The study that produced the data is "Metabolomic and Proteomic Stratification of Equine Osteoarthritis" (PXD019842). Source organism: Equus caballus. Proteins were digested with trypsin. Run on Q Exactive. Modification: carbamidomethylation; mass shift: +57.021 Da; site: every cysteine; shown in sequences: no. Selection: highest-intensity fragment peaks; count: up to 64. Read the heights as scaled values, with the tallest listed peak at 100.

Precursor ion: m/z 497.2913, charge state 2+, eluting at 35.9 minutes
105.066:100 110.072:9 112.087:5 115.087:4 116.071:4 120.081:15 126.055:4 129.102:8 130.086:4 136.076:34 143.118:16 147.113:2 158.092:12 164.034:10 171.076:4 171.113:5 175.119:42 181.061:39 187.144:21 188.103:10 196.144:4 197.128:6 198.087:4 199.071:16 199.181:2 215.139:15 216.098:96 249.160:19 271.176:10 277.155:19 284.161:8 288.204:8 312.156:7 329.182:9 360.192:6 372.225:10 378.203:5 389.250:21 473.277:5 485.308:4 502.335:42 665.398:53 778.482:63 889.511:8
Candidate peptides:
1. NTLLYTLR, probability 65%
2. NTLYLTLR, probability 30%
These differ by one swap of neighbours.
Observed mass: 992.568 Da
Peak identities for the first candidate: y1 (175.119), y2 (288.204), y3 (389.250), y5 (665.398), y6 (778.482), b2 (216.098), b3 (329.182), y1-NH3 (158.092), y2-NH3 (271.176), y3-NH3 (372.225), b2-H2O (198.087), b2-NH3 (199.071), b3-NH3 (312.156), a2 (188.103), internal TL-CO (187.144), internal TL-H2O (197.128), internal TL (215.139), internal LY-CO (249.160), internal LY (277.155), internal LYT-H2O (360.192), internal LYT (378.203), Imm-R-NH3 (112.087), Imm-Y (136.076)